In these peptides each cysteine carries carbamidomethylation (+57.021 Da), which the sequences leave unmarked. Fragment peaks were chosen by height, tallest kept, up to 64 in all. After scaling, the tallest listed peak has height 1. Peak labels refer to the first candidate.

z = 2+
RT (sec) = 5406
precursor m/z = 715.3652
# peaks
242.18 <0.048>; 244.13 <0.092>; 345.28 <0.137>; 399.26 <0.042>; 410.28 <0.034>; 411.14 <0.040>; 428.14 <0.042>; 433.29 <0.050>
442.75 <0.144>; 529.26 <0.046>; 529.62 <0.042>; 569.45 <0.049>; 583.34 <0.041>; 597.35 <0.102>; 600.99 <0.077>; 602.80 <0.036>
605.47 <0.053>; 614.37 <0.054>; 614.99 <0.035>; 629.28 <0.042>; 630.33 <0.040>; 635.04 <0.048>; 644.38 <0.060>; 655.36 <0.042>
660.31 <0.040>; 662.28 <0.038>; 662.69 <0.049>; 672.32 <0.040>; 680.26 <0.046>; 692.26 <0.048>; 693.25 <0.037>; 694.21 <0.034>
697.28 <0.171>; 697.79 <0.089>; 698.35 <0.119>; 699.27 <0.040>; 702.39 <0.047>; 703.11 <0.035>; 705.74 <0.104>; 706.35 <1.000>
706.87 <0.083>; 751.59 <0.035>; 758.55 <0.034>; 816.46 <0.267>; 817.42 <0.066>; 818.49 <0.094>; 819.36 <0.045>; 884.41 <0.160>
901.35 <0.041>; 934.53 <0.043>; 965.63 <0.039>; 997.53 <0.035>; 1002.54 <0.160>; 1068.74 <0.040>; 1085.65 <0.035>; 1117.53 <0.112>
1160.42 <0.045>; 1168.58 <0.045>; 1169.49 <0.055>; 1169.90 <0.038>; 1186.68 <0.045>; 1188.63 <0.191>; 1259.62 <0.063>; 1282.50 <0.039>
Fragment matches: 244.13 -> y2 +PK, 345.28 -> y3 +T, 529.26 -> y5 +LA, 644.38 -> y6 +D, 816.46 -> y8 +TA, 1002.54 -> y9 +W, 1117.53 -> y10 +D, 1188.63 -> y11 +A, 242.18 -> b2 +QL, 428.14 -> b4 +AD, 614.37 -> b5 +W, 901.35 -> b8 +TAD, 1085.65 -> b10 +LA, 1186.68 -> b11 +T, 399.26 -> y4-NH3, 410.28 -> b4-H2O, 411.14 -> b4-NH3, 597.35 -> b5-NH3, 697.28 -> b6-H2O, 884.41 -> b8-NH3, 997.53 -> b9-NH3, 1168.58 -> b11-H2O, 1169.49 -> b11-NH3, 706.35 -> precursor-H2O++, 817.42 -> y8 iso1
What it could be:
  QLADWTADLATPK [firm, 99%]
Modifications: none
Calculated monoisotopic mass: 1428.7249 Da
Precursor error: -6.3 ppm
Intensity explained: 60%
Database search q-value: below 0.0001
Organism: Prymnesium parvum
Precursor neutral mass: 1428.716 Da

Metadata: The biological source of the sample is Prymnesium parvum. The sample: strain: 12B1; material: lyophilized cell pellet; extract: tryptic peptides (urea/SDS lysate). Digestion of the proteins employed trypsin. Which instrument and fragmentation? Orbitrap Fusion and CID. Fragment masses are of low resolution, good to about 0.5 m/z.